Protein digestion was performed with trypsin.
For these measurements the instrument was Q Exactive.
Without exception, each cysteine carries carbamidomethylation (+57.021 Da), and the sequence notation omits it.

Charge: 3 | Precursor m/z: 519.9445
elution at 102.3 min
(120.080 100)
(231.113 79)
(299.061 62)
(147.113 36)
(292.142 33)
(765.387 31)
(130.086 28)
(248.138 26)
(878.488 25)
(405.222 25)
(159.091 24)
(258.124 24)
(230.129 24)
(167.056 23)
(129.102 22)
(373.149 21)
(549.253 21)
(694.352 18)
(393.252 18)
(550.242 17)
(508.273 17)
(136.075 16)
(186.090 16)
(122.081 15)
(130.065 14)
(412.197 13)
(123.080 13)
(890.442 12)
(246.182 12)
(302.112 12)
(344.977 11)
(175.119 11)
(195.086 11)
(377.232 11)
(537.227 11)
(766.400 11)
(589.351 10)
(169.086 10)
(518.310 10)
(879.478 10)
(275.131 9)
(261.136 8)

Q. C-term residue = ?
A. The residue is lysine (K).

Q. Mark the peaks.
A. imm(F) (120.080) | y1-18 (129.102) | y1-17 (130.086) | y1 (147.113) | imm(W) (159.091) | internal-GH (195.086) | y2 (246.182) | a2 (248.138) | b2-18 (258.124) | b5-18(2+) (275.131) | internal-PGH (292.142) | internal-WD (302.112) | internal-AWD (373.149) | y3 (393.252) | internal-PGHL (405.222) | b4-18 (412.197) | y4 (508.273) | internal-PGHLL (518.310) | b5-18 (549.253) | b5-17 (550.242) | y5 (694.352) | y6 (765.387) | y7 (878.488)

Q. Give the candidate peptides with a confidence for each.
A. QFPGHLLAWDFVK
Certainty: confident

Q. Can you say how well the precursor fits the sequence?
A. m/z calculated: 519.9453. Resulting error: -1.5 ppm.

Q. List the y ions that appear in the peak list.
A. y1, y2, y3, y4, y5, y6 and y7.

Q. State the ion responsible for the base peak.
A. The peak at m/z 120.080 is assigned to imm(F), which represents the immonium ion of phenylalanine.

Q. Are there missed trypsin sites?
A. No site was missed.